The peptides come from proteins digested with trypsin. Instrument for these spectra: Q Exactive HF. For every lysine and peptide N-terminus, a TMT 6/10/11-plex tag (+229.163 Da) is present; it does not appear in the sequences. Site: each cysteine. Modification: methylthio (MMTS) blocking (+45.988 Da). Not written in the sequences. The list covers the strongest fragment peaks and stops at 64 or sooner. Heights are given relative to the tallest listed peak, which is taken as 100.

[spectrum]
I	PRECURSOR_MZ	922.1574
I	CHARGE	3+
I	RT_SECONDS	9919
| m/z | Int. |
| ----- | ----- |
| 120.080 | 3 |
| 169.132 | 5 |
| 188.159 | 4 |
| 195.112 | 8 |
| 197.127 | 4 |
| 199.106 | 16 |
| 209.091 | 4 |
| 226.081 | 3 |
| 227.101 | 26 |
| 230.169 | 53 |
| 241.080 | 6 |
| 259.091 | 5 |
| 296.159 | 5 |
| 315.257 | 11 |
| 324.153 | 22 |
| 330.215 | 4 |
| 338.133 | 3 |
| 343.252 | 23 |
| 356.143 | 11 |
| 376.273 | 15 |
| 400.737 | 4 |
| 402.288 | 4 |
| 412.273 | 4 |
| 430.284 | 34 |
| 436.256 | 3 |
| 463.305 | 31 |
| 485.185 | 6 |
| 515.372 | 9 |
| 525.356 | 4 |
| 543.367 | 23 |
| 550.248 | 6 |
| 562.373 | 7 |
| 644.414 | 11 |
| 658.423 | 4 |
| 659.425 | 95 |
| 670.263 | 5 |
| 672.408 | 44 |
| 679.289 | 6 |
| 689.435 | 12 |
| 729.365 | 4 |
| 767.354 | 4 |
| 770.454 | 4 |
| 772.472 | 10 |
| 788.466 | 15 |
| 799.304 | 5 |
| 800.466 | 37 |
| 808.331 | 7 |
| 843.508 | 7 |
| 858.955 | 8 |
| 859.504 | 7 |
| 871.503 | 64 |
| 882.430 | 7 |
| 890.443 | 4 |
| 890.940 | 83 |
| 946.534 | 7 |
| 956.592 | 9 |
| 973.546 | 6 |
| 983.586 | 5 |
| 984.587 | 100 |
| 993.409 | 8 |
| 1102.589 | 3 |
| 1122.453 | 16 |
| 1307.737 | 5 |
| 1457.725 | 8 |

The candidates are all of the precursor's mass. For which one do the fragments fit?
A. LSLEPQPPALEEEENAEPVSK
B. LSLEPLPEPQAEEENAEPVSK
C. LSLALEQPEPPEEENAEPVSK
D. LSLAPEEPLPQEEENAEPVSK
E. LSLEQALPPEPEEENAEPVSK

The answer is E.

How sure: 0.99
Assigned peaks:
- 376.273: y1
- 463.305: y2
- 562.373: y3
- 659.425: y4
- 330.215: y4++
- 788.466: y5
- 859.504: y6
- 973.546: y7
- 1102.589: y8
- 1457.725: y11
- 729.365: y11++
- 890.940: y14++
- 343.252: b1
- 430.284: b2
- 543.367: b3
- 672.408: b4
- 800.466: b5
- 871.503: b6
- 984.587: b7
- 1307.737: b10
- 770.454: y5-H2O
- 882.430: y14-NH3++
- 412.273: b2-H2O
- 525.356: b3-H2O
- 315.257: a1
- 402.288: a2
- 515.372: a3
- 644.414: a4
- 772.472: a5
- 843.508: a6
- 956.592: a7
- 169.132: int PV-CO
- 195.112: int PP
- 197.127: int PV
- 199.106: int PE-CO
- 209.091: int PE-H2O
- 227.101: int PE
- 241.080: int EE-H2O
- 259.091: int EE
- 324.153: int PPE
- 338.133: int EPE-H2O
- 356.143: int EPE
- 485.185: int EPEE
- 550.248: int PPEPE
- 670.263: int PEEENA
- 679.289: int PPEPEE
- 230.169: cleaved tag